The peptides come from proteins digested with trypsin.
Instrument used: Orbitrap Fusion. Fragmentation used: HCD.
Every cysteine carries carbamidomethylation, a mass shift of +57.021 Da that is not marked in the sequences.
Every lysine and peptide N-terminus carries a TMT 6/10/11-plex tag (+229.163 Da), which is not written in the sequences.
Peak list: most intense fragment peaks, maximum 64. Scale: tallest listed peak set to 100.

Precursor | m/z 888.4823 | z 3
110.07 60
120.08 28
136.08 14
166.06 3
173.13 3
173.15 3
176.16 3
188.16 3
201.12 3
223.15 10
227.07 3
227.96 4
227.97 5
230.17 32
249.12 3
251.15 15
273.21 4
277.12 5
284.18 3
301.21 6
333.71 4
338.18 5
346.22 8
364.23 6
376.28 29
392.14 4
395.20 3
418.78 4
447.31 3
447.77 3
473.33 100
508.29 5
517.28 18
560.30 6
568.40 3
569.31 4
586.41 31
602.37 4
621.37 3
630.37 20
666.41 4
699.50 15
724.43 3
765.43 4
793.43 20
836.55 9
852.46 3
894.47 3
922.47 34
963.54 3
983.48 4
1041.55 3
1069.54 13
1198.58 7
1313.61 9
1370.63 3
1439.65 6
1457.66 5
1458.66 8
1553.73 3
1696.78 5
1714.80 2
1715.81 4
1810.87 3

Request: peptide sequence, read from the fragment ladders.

Precursor: m/z 888.4823; charge: 3+; neutral mass: 2662.425 Da.

y fragments, read from the C-terminus, starting with one water and one proton (19.018):
y1 376.28: +357.26 = K(+229.16)
y2 473.33: +97.05 = P
y3 586.41: +113.08 = L/I
y4 699.50: +113.09 = L/I
y5 836.55: +137.05 = H
Spacing between the final y ion and MH+: 1826.88 = an unassigned stretch

b ladder from the N-terminus, baseline proton = 1.007:
b1 301.21: +300.20 = A with the terminal +229.16
b3 517.28: +216.07 = possibly D + T, or E + S
b4 630.37: +113.09 = L/I
b5 793.43: +163.06 = Y
b6 922.47: +129.04 = E
b7 1069.54: +147.07 = F
b8 1198.58: +129.04 = E
b9 1313.61: +115.03 = D
b10 1370.63: +57.02 = G
b11 1457.66: +87.03 = S
b? 1714.80: +257.14 = possibly R + T

Joining the ladders at b 1714.80 and y 836.55: 113.09 = L/I

Combined: A<216.07>LYEFEDGS<257.14>LHLLPK. These steps give only the mass of each gap. Read L as L or I.

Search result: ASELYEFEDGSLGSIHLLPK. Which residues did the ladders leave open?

SE accounts for the 216.07 gap (calc. 216.075).
LGS accounts for the 257.14 gap (calc. 257.138).
The whole peptide comes to 2662.426 Da, against 2662.425 measured.

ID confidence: secure, 99%
Fragment matches: 376.28 y1+; 473.33 y2+; 586.41 y3+; 699.50 y4+; 836.55 y5+; 418.78 y5++; 301.21 b1+; 517.28 b3+; 630.37 b4+; 793.43 b5+; 922.47 b6+; 1069.54 b7+; 1198.58 b8+; 1313.61 b9+; 1370.63 b10+; 1457.66 b11+; 1714.80 b14+; 568.40 y3-H2O+; 724.43 y12-H2O++; 1439.65 b11-H2O+; 1696.78 b14-H2O+; 273.21 a1+; 602.37 a4+; 765.43 a5+; 894.47 a6+; 1041.55 a7+; 173.13 int SL-CO; 201.12 int SL; 223.15 int IH-CO; 249.12 int EF-CO; 251.15 int IH; 277.12 int EF; 338.18 int SIH; 364.23 int IHL; 392.14 int FED; 395.20 int GSIH; 110.07 imm H; 120.08 imm F; 136.08 imm Y; 230.17 cleaved tag; 1458.66 b11+ 13C; 1715.81 b14+ 13C